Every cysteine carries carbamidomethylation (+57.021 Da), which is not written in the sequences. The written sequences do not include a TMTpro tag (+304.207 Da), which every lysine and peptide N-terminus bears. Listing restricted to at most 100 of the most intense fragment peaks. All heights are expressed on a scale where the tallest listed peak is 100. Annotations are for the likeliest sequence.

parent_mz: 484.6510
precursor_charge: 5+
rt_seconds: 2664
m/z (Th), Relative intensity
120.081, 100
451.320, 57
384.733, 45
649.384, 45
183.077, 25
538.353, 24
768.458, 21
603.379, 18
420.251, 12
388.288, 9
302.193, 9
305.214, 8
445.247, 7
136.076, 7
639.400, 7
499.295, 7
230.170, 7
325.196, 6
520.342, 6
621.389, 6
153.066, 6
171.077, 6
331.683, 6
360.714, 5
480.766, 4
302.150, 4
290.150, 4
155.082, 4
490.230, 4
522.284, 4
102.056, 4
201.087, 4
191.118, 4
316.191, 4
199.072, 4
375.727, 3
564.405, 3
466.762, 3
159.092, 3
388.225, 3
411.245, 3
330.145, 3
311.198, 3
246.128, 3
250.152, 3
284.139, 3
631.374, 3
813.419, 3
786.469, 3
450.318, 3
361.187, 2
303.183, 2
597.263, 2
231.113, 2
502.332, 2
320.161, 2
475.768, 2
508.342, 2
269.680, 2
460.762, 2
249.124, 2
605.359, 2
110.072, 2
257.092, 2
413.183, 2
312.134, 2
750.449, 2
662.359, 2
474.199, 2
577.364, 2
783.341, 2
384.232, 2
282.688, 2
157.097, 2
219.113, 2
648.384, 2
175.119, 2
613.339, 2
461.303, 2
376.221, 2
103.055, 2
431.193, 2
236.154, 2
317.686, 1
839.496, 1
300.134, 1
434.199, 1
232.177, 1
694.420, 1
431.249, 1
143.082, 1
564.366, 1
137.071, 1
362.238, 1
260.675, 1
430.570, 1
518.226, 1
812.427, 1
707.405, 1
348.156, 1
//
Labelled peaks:
102.056  E immonium
110.072  H immonium
136.076  Y immonium
250.152  b2 2+
305.214  tag ion
331.683  b3 2+
362.238  b1
388.225  b4 2+
445.247  b5 2+
451.320  y1
480.766  b6 2+
499.295  b2
522.284  b7-H2O 2+
564.405  y2
662.359  b3
694.420  y3-NH3
Best candidate: GHYLNATAGTCEEM(+15.99)IK - 0.50; or GHYLNATAGTCEEM(+15.99)LK - 0.50
These differ only by I and L, which have the same mass.

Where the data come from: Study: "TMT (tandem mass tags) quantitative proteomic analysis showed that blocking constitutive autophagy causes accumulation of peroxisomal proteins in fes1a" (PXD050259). Species sampled: Arabidopsis thaliana. Sample details: material: seedlings; medium: MS solid medium. Digestion enzyme: trypsin. Acquired on Q Exactive HF with HCD.